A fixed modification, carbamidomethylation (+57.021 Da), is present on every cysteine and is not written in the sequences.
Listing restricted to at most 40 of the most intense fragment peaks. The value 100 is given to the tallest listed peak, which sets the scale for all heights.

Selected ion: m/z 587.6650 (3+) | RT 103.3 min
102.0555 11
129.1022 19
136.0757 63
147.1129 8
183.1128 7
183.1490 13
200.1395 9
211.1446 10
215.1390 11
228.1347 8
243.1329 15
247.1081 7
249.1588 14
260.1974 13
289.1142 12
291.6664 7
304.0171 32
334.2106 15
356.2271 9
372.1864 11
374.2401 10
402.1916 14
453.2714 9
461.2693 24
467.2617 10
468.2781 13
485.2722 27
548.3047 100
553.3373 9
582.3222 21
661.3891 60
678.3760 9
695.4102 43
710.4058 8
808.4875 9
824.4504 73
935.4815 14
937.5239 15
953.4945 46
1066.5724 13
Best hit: LNKEPIIEYLSSNIK, probability 99%
Modified residues: none; Molecular formula: C80H133N19O25; Intensity explained: 84%; Bonds covered: 13 of 14; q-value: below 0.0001; Species: Helicobacter cinaedi; Residues whose order the peaks leave open: L1-N2
Peak assignments:
102.0555  imm E
129.1022  y1-H2O
136.0757  imm Y
147.1129  y1
183.1490  internal-PI-CO
200.1395  a2
211.1446  internal-PI
215.1390  internal-IE-CO
228.1347  b2
243.1329  internal-IE
260.1974  y2
289.1142  internal-SSN
291.6664  b5^2
356.2271  b3
372.1864  internal-NKE
374.2401  y3
453.2714  internal-EPII
461.2693  y4
467.2617  b4-H2O
485.2722  b4
548.3047  y5
582.3222  b5
661.3891  y6
678.3760  b6-NH3
695.4102  b6
808.4875  b7
824.4504  y7
935.4815  y8-H2O
953.4945  y8
1066.5724  y9

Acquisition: The biological source of the sample is Helicobacter cinaedi CCUG 18818 = ATCC BAA-847. Recorded for this sample: strain: ATCC BAA-847. Proteins were digested with trypsin. Instrument = Q Exactive HF.